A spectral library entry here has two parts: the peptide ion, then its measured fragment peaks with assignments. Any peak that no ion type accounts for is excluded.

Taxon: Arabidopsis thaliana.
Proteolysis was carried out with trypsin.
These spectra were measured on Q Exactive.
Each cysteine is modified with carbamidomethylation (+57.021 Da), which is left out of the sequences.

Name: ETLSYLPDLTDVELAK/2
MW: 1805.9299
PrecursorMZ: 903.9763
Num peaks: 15
413.196 6 b4-H2O
460.275 3 y4
542.250 5 internal PDLTD
550.800 3 y10 2+
576.258 5 b5-H2O
594.274 1 b5
641.315 2 internal PDLTDV
674.368 3 y6
689.351 4 b6-H2O
775.418 3 y7
888.508 4 y8
1003.532 3 y9
1100.587 100 y10
1213.669 23 y11
1376.736 9 y12
Match confidence: high

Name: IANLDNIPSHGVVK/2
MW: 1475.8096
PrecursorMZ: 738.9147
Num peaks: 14
527.275 5 b5
539.332 7 y5
577.308 14 internal PSHGVV
624.305 6 b6-NH3
641.320 4 b6
646.857 6 y12 2+
682.366 6 y13 2+
705.395 4 y7-H2O
723.419 100 y7
754.406 5 b7
836.502 12 y8
950.549 21 y9
1065.574 49 y10
1178.645 17 y11
Match confidence: high